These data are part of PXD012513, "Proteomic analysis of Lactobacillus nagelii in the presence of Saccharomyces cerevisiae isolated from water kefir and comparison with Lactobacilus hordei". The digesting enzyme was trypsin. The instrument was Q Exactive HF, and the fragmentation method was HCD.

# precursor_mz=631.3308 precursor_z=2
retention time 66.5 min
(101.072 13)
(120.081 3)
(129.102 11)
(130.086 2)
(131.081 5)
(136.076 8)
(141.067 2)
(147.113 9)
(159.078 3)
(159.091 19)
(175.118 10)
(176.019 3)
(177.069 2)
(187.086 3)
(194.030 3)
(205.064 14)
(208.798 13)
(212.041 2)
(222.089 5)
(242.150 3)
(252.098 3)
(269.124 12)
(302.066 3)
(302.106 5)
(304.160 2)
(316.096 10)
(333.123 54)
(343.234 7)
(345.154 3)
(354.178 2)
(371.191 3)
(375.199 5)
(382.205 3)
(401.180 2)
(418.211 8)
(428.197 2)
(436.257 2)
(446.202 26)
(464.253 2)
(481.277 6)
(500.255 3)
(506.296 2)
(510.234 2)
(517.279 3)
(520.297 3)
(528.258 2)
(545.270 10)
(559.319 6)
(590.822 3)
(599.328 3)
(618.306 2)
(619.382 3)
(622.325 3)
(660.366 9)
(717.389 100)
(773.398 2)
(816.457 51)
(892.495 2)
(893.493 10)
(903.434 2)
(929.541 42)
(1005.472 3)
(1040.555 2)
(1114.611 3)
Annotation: y1 at 175.118, y2 at 304.160, y3 at 375.199, y5 at 559.319, y6 at 660.366, y7 at 717.389, y8 at 816.457, y9 at 929.541, y11 at 1114.611, b2 at 205.064, b3 at 333.123, b4 at 446.202, b5 at 545.270, y10-H2O++ at 520.297, b2-CH4SO at 141.067, b3-CH4SO at 269.124, b3-NH3 at 316.096, b4-CH4SO at 382.205, b4-H2O at 428.197, b5-CH4SO at 481.277, a2 at 177.069, a4 at 418.211, a5 at 517.279, p-CH4SO++ at 599.328, p-H2O++ at 622.325, internal-GT-CO at 131.081, internal-GT at 159.078, internal-QL at 242.150, Q immonium at 101.072
Peptide matches:
1. M[Oxidation]GQLVGTIAAER: 99%
Theoretical neutral mass: 1260.6496 Da; Share of listed intensity explained: 73%; Order taken from the database: I8-A9